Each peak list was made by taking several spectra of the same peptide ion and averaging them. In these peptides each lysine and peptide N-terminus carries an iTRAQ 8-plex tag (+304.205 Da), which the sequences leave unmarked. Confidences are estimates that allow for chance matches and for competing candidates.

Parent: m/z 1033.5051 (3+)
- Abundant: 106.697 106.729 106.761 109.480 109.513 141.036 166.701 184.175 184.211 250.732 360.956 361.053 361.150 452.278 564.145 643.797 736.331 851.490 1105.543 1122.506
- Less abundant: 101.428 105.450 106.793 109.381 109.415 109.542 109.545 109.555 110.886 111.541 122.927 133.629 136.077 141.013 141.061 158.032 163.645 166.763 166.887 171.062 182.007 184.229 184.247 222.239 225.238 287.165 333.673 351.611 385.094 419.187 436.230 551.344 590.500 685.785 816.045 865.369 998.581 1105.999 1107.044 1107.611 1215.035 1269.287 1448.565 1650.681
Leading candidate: FVGSGVFGSNSYDELIGSLEGNEGFGR (fairly high, 90%)
Modified residues: only the fixed ones
Chemical formula: C130[13C]7H204N35[15N]O46
Matched intensity: 14%
Bonds covered: 7 of 26
Fragment annotation:
136.08,imm. Y
436.23,y4
452.28,b1
551.34,b2
736.33,y7
851.49,b6
865.37,y8
1122.51,y11

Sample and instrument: This one is from Arabidopsis thaliana. Fragmentation was carried out by HCD.